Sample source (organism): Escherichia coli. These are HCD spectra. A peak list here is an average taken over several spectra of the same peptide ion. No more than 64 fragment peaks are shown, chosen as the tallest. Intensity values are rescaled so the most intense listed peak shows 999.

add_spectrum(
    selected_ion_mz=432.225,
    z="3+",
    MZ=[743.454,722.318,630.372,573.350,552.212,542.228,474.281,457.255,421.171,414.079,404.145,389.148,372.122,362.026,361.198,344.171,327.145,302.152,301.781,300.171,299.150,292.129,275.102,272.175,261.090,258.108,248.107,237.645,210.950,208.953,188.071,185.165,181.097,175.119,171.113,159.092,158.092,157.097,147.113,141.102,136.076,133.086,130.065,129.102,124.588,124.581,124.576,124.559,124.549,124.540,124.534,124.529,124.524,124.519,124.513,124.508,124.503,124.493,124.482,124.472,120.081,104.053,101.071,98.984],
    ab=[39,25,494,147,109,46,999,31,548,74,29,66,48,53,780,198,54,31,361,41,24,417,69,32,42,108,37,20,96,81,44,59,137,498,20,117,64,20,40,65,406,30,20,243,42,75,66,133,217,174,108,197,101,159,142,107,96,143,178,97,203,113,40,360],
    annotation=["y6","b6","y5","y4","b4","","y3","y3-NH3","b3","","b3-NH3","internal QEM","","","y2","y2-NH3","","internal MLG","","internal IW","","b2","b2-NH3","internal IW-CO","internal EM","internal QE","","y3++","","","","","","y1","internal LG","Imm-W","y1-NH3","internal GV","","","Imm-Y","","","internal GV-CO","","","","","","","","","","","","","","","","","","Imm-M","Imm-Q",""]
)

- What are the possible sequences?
  #1 YQEMLGVIWR 0.99